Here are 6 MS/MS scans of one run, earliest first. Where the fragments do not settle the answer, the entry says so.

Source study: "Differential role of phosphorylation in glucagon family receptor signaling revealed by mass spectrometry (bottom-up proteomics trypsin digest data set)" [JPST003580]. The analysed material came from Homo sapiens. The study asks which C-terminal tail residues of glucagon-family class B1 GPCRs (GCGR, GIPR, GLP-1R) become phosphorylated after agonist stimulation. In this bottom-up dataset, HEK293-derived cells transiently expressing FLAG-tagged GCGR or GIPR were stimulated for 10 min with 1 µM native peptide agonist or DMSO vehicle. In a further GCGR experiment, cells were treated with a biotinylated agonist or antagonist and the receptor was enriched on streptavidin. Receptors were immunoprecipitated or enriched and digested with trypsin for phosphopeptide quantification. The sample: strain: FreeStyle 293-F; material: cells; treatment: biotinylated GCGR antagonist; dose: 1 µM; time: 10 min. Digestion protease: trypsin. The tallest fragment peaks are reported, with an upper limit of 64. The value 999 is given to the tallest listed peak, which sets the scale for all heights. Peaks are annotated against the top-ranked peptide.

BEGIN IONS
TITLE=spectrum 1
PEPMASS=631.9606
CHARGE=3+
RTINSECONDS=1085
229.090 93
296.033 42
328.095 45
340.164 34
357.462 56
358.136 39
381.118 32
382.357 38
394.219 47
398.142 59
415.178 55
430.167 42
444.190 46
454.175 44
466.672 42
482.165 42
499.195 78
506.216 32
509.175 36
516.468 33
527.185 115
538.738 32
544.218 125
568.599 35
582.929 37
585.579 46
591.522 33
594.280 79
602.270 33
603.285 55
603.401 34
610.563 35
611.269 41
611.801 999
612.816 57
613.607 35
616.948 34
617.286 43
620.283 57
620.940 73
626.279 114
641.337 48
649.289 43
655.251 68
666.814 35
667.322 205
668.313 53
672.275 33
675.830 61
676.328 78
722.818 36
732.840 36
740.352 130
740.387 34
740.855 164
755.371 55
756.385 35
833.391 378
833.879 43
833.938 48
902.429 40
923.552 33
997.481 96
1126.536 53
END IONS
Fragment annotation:
internal-PQN 340.16
y3-H2O 394.22
b3-NH3 398.14
b3 415.18
internal-WEQ 444.19
b4-NH3 527.19
b4 544.22
y10-NH3++ 603.29
y10++ 611.80
prec-NH3+++ 626.28
y5 641.34
b5-NH3 655.25
y11-NH3++ 667.32
b5 672.28
y11++ 675.83
y11++ isotope 676.33
y12++ 740.35
y12++ isotope 740.86
y13++ 833.39
y8 997.48
Leading candidate: (cam)-GNWEQPQNQNQTQHK
Assignment confidence: 0.65

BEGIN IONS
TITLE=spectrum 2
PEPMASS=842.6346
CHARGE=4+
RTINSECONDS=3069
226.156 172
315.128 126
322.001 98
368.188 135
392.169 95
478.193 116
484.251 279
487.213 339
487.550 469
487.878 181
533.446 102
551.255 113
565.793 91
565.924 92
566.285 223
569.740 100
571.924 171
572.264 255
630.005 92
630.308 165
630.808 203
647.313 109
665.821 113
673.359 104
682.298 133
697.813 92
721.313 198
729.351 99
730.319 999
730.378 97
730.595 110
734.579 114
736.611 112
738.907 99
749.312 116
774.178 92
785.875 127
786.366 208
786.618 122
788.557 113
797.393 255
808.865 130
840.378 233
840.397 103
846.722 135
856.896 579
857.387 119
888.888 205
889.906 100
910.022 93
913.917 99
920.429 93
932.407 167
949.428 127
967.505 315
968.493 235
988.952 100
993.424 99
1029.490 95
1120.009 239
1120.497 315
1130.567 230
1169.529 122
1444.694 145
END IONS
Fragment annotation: no ion series assigned
Leading candidate: unknown

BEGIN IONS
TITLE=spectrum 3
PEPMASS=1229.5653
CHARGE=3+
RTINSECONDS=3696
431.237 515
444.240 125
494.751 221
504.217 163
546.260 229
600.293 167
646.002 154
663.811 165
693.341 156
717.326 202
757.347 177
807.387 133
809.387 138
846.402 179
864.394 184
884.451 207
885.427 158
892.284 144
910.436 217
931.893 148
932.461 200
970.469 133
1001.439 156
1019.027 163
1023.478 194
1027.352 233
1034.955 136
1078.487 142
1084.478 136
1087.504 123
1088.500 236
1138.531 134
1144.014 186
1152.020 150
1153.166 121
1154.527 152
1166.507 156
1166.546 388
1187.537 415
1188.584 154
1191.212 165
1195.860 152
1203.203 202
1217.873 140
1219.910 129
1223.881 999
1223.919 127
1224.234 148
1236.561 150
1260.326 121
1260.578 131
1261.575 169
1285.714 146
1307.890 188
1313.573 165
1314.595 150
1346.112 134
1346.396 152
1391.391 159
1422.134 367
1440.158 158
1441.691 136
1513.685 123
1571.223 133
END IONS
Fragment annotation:
y4 431.24
y5 546.26
y6 693.34
y8 807.39
b21++ 1023.48
b22-H2O++ 1078.49
b22++ 1087.50
y12 1166.51
y23++ 1236.56
b25++ 1260.58
y13 1313.57
b27++ 1346.11
b29++ 1440.16
Leading candidate: KPGAGDTAFPGTGGFSATFDYQQAFGNSTGGFDGQAR selected as M+1
Assignment confidence: 0.35
Next best: KPGAGDTAFPGTGGFSATFDYQQ(deam)AFGNSTGGFDGQAR, probability 0.25; KPGAGDTAFPGTGGFSATFDYQQAFGN(deam)STGGFDGQAR, probability 0.05

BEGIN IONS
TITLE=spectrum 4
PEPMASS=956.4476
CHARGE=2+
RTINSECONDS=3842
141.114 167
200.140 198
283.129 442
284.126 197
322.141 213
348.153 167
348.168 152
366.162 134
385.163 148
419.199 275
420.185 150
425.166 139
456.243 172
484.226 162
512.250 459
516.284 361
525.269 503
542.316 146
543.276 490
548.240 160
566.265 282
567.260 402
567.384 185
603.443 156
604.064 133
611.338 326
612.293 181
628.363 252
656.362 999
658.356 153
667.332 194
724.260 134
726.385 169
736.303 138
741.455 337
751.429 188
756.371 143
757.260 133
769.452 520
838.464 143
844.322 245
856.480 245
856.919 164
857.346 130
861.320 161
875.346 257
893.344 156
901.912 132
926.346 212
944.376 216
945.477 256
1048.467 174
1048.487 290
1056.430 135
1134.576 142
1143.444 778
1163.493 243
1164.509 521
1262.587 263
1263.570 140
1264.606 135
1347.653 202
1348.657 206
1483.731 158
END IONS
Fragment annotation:
y2 283.13
y3-H2O 366.16
b6-H2O 525.27
b6 543.28
a7 628.36
b7 656.36
a8 741.46
b8-H2O 751.43
b8 769.45
b9-H2O 838.46
b9 856.48
y8-H2O 875.35
y8 893.34
y9 1056.43
b11 1134.58
y10 1143.44
b14-H2O 1347.65
b14-H2O isotope 1348.66
Leading candidate: LSDGGLLLSYDGSSYTTY
Assignment confidence: 0.90
Modifications: none; Formula: C85H126N18O32; Precursor error: +1.1 ppm; Intensity explained: 39%; Protein's organism: Homo sapiens; Cleavage: one end was not made by the enzyme; Order not fixed by the main ion series: L1-L6, G12-T16, T17-Y18

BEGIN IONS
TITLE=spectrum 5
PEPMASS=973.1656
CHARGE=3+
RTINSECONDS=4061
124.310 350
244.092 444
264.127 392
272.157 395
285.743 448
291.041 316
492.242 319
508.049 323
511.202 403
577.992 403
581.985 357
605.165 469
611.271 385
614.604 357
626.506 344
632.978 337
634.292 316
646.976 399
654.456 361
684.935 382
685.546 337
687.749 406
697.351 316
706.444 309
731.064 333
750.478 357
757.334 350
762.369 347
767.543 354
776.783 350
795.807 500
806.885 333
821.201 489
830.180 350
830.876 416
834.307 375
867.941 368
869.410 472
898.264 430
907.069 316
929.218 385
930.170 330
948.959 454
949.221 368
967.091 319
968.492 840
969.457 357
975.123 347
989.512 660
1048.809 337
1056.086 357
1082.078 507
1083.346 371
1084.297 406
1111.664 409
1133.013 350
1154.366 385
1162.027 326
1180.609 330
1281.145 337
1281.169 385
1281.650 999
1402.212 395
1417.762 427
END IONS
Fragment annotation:
b2 244.09
b6-H2O 611.27
b7 757.33
y13++ 867.94
y19++ 1180.61
y21++ 1281.15
y21++ isotope 1281.65
Leading candidate: ENISNAQALLEYH(cam)LSYLQEVEQLR
Assignment confidence: 0.20
Next best: ENISNAQALLEYHLSYLQEVE(cam)QLR, probability 0.05; ENISNAQALLEYHLSYLQE(cam)VEQLR, probability 0.05

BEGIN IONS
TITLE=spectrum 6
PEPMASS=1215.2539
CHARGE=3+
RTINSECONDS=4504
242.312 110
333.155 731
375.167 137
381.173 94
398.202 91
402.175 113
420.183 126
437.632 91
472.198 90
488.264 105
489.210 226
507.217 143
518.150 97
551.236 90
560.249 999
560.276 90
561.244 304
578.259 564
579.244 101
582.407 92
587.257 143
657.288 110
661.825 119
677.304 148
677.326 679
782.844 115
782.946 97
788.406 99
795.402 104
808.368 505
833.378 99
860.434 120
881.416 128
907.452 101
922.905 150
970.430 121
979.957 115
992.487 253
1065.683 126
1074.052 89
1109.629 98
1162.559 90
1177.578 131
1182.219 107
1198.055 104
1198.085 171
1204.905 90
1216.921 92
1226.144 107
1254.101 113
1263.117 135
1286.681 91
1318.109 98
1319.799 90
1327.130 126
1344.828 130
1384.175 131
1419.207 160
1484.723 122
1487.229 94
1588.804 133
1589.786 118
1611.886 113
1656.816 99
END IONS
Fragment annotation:
b2 333.16
b3-H2O 402.18
b3 420.18
b4-H2O 489.21
b4 507.22
b5-H2O 560.25
b5 578.26
b6 677.33
b7 808.37
b9 992.49
y20++ 1162.56
y21++ 1198.09
y22-NH3++ 1254.10
y23-NH3++ 1318.11
y14 1588.80
Leading candidate: (cam)-FQSSAVMALQEAC(cam)EAYLVGLFEDTNLC(cam)AIHAK
Assignment confidence: 0.40